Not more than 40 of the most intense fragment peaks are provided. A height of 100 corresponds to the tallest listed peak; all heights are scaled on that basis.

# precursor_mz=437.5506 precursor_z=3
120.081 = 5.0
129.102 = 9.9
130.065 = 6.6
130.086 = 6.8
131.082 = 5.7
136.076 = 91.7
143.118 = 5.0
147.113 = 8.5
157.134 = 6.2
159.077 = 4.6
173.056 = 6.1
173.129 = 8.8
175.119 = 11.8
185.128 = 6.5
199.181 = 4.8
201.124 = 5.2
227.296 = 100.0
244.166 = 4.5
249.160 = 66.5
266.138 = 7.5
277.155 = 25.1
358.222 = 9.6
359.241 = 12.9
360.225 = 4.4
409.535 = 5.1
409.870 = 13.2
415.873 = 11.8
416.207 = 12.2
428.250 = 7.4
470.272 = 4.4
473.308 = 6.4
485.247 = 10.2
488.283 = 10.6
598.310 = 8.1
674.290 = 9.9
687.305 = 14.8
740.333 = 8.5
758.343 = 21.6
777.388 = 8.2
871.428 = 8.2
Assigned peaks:
| m/z | ion |
|---|---|
| 147.11 | y1 +K |
| 131.08 | y2++ +N |
| 485.25 | y4 +HS |
| 687.31 | y6 +SN[Deamidated] |
| 758.34 | y7 +A |
| 871.43 | y8 +L |
| 277.16 | b2 +YL |
| 129.10 | y1-H2O |
| 130.09 | y1-NH3 |
| 740.33 | y7-H2O |
| 249.16 | a2 |
| 157.13 | int LA-CO |
| 159.08 | int AS |
| 185.13 | int LA |
| 136.08 | imm(Y) |
Best match: YLYLASN[Deamidated]HSNK (probable); else YLYLASNHSN[Deamidated]K (outside chance)
The site of the modification is ambiguous.
Mods: deamidation on N7
Elemental formula: C59H87N15O19
Calculated monoisotopic mass: 1309.6303 Da
Matched intensity: 50%
Organism: Homo sapiens
Neutral mass: 1309.630 Da
Residues the ladder does not order: Y1-L2, S6-N7, H8-S9

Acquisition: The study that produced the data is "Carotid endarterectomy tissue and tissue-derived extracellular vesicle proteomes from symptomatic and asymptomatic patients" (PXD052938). Species sampled: Homo sapiens. Carotid endarterectomy specimens from symptomatic and asymptomatic patients were dissected into the maximally diseased plaque zone and adjacent marginal zones. Extracellular vesicles were isolated from each region and profiled by label-free proteomics alongside a subset of intact tissues. The aim is to see how the plaque vesicle proteome differs by symptom status and tissue region. Digest: trypsin. Mass spectrometer: Orbitrap Exploris 480. Fragmentation method: HCD.